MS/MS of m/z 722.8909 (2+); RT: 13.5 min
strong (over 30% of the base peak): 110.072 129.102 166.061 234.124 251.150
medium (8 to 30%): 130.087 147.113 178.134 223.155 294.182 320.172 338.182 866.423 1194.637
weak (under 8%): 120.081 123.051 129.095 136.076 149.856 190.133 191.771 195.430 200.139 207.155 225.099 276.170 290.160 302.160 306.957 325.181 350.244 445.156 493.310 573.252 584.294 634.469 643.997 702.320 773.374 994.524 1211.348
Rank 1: LHSIKDEEAKFK (confidence 99%)
Modifications: none | Elemental formula: C65H105N17O20 | Calculated mass: 1443.7722 Da | Explained intensity: 70% | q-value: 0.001 | Observed mass: 1443.767 Da
Matched peaks: 147.113 y1; 294.182 y2; 493.310 y4; 866.423 y7; 994.524 y8; 1194.637 y10; 251.150 b2; 338.182 b3; 129.102 y1-H2O; 130.087 y1-NH3; 276.170 y2-H2O; 320.172 b3-H2O; 223.155 a2; 200.139 int. AK; 225.099 int. HS; 445.156 int. DEEA; 110.072 imm(H); 120.081 imm(F)

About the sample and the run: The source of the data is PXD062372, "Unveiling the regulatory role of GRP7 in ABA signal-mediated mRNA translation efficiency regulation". Material from Arabidopsis thaliana was analysed. The study examines how abscisic acid signalling regulates mRNA translation efficiency in Arabidopsis through the RNA-binding proteins GRP7 and GRP8. In this proteomics part, FLAG-tagged ribosomal protein eL18 was immunoprecipitated from transgenic seedlings to identify ribosome-associated proteins, with wild-type Col-0 seedlings as the negative control. Anti-FLAG immunoprecipitation from three-day-old seedlings; elution in SDS buffer, Coomassie gel, in-gel DTT reduction, iodoacetamide alkylation, trypsin digestion, acetonitrile peptide extraction; nanoLC-MS/MS on Q Exactive. The sample: material: seedlings, 3 days old; strain: Col-0; genotype: pACTIN2::FLAG-eL18y transgenic; extract: anti-FLAG immunoprecipitate; method: in-gel digest, nanoLC-MS/MS Q Exactive. Proteins were subjected to digestion with trypsin. Dissociation method: HCD.